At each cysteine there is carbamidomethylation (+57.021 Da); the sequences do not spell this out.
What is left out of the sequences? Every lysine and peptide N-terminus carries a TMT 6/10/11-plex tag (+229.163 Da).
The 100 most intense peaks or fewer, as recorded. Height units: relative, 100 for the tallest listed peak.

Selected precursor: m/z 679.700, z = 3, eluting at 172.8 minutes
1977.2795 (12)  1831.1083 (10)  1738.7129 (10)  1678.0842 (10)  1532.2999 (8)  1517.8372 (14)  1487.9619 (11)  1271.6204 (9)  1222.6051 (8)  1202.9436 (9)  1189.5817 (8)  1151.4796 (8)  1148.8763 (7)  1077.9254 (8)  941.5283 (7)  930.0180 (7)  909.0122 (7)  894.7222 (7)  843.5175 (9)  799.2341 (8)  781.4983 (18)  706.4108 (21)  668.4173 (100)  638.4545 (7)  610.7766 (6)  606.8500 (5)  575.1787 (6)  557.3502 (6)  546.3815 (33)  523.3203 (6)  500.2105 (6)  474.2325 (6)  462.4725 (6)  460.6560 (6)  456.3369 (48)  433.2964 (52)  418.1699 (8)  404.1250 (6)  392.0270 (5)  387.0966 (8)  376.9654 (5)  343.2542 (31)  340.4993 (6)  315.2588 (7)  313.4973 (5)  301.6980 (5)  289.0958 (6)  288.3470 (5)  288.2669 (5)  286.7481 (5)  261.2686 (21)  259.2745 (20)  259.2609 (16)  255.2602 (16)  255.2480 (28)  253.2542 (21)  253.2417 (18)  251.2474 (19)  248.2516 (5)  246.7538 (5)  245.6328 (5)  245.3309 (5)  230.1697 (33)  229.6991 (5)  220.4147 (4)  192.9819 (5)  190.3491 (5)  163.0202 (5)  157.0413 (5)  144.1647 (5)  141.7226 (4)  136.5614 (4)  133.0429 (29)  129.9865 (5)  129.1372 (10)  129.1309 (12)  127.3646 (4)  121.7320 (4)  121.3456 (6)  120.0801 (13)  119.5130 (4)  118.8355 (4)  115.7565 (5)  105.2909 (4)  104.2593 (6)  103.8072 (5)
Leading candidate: LLPDICQDFCLGK (confidence 99%)
PTMs: only the fixed ones; Intensity explained: 43%; Bond coverage: 8 of 12; Organism: Mytilus galloprovincialis
Ion assignments:
b4: 668.4173
y2: 433.2964
b2: 456.3369
cleaved tag: 230.1697
y3: 546.3815
b1: 343.2542
immonium C(cam): 133.0429
y4: 706.4108
b5: 781.4983
immonium F: 120.0801
tag reporter: 129.1309
tag reporter: 129.1372
b6: 941.5283
a1: 315.2588
CQD internal: 404.1250

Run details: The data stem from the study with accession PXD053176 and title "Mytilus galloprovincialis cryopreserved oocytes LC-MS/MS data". In terms of species, the sample is from Mytilus galloprovincialis. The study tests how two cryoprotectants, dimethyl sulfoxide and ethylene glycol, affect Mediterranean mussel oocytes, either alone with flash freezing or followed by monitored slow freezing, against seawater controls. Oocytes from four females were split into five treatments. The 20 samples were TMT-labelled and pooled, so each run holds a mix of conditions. Sample conditions: material: oocytes; multiplexed conditions: seawater control, DMSO 1.5 M, ethylene glycol 1.5 M, each cryoprotectant with flash freezing or monitored slow freezing; fraction: 7. Protein digestion was performed with trypsin. The measurements were made on LTQ Orbitrap Elite.